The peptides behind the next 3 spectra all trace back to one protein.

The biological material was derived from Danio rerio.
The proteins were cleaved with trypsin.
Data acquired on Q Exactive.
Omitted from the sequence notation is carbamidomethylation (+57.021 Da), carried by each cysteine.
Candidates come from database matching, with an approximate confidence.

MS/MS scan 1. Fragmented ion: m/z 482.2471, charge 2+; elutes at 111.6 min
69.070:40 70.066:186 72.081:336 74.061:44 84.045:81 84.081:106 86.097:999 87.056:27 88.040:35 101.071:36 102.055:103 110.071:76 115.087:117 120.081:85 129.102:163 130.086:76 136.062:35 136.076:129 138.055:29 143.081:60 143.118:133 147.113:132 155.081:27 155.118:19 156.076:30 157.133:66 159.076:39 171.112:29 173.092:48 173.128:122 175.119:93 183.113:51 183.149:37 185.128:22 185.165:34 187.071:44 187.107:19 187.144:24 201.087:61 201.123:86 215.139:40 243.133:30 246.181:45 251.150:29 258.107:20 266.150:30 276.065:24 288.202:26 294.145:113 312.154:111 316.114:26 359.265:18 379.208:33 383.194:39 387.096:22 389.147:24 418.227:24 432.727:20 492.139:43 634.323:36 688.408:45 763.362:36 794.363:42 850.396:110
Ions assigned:
* 147.113 = y1
* 246.181 = y2
* 359.265 = y3
* 634.323 = y5
* 763.362 = y6
* 850.396 = y7
* 201.123 = b2
* 129.102 = y1-H2O
* 130.086 = y1-NH3
* 183.113 = b2-H2O
* 312.154 = b3-H2O
* 173.128 = a2
* 276.065 = int(CD)
* 389.147 = int(CDI)
* 492.139 = int(SECD)
* 72.081 = imm(V)
* 84.045 = imm(E-H2O)
* 84.081 = imm(K-NH3)
* 86.097 = imm(L/I)
* 88.040 = imm(D)
* 102.055 = imm(E)
Sequence: ISECDIVK
How sure: firm, 99%
Other possibilities: none found

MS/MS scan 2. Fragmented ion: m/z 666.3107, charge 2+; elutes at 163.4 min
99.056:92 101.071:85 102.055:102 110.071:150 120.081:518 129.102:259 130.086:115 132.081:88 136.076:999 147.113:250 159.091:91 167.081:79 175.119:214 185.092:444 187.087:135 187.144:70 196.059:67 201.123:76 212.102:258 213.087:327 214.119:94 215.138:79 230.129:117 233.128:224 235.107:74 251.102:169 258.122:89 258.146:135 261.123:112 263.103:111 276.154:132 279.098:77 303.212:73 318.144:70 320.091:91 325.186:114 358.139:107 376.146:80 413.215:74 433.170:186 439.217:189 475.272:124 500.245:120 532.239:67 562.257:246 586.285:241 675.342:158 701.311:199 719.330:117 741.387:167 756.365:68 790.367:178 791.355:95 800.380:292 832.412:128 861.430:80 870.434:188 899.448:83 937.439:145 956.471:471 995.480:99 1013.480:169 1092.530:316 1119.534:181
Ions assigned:
* 147.113 = y1
* 276.154 = y2
* 439.217 = y3
* 586.285 = y4
* 701.311 = y5
* 800.380 = y6
* 899.448 = y7
* 956.471 = y8
* 1119.534 = y9
* 213.087 = b2
* 376.146 = b3
* 433.170 = b4
* 532.239 = b5
* 129.102 = y1-H2O
* 130.086 = y1-NH3
* 258.146 = y2-H2O
* 358.139 = b3-H2O
* 185.092 = a2
* 233.128 = int(PY-CO)
* 235.107 = int(DF-CO)
* 261.123 = int(PY)
* 263.103 = int(DF)
* 318.144 = int(PYG)
* 102.055 = imm(E)
* 120.081 = imm(F)
* 136.076 = imm(Y)
Sequence: DPYGVVDFYEK
How sure: firm, 99%
Other possibilities: none found
Likely also present: LGM(ox)DFPNLPYLEDGDRK, charge 3, m/z 665.98; its peaks: y2 303.212, y6 719.330, y7 832.412, y8 995.480, y9 1092.530

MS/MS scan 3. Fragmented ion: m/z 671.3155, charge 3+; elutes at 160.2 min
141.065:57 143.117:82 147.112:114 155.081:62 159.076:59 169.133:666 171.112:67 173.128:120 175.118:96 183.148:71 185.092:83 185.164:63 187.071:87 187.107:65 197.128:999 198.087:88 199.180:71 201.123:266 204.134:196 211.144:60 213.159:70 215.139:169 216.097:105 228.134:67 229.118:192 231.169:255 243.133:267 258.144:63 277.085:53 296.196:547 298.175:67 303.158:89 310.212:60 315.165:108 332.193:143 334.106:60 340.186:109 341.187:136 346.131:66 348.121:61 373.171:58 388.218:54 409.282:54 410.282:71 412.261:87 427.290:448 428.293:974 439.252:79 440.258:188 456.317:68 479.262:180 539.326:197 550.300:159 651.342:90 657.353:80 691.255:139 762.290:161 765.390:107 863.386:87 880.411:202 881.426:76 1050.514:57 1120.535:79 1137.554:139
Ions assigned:
* 147.112 = y1
* 204.134 = y2
* 332.193 = y3
* 479.262 = y4
* 550.300 = y5
* 651.342 = y6
* 765.390 = y7
* 880.411 = y8
* 1050.514 = y10
* 1137.554 = y11
* 229.118 = b2
* 691.255 = b6
* 762.290 = b7
* 187.107 = y2-NH3
* 315.165 = y3-NH3
* 863.386 = y8-NH3
* 1120.535 = y11-NH3
* 201.123 = a2
* 258.144 = int(ISG)
* 334.106 = int(DAM(ox))
* 348.121 = int(AM(ox)E)
* 373.171 = int(SGLD)
Sequence: VEDAM(ox)EAISGLDNTAFQGK
How sure: firm, 99%
Other possibilities: none found

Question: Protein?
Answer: RNA-binding protein 4.1 (rbm4.1, Q6IQ97).

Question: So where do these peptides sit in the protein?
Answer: ISECDIVK (28-35), VEDAMEAISGLDNTAFQGK (121-139), DPYGVVDFYEK (299-309).

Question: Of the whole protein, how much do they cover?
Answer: The coverage comes to 38 of 419 residues, or 9%.